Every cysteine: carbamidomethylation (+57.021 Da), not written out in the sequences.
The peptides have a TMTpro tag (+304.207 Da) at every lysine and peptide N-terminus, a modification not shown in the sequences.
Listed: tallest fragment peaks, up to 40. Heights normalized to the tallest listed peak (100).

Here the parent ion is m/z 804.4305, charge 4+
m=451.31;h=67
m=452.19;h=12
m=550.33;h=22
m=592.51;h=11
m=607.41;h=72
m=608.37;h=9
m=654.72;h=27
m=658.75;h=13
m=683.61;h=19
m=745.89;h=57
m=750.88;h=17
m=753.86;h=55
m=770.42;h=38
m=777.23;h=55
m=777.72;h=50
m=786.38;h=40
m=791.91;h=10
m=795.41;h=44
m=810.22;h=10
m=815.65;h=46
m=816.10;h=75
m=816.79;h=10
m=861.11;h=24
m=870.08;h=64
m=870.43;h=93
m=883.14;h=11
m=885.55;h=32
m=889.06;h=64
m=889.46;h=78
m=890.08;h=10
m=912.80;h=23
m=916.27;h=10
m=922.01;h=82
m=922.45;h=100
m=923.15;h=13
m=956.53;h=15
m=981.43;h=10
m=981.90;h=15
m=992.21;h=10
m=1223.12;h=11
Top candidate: GIDKEAEEHASADSPLADYGVK (90%)
Formula: C122[13C]21H227N29[15N]6O47; Monoisotopic mass: 3213.6975 Da; Bond coverage: 7 of 21; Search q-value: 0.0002; Source protein: Substrate-specific component NikM of nickel ECF transporter (KY5_3364c, A0A291Q9S8); Residues: 287-308
Identified fragments: [(451.31, "y1"), (452.19, "y1 M+1"), (550.33, "y2"), (607.41, "y3"), (608.37, "y3 M+1"), (654.72, "b13+++"), (753.86, "b16+++"), (770.42, "y4"), (777.72, "b17+++"), (816.10, "b18+++"), (870.43, "b19+++"), (885.55, "y5"), (889.46, "b20+++"), (922.45, "b21+++"), (956.53, "y6"), (981.90, "b13++"), (1223.12, "b18++")]

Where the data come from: The biological source of the sample is Streptomyces formicae. Experimental condition: material: whole-cell biomass; medium: SFM agar; time: 5 days growth. Digestion of the proteins employed trypsin. Fragmentation by CID; spectra measured on Orbitrap Eclipse. Fragment tolerance: 0.5 m/z.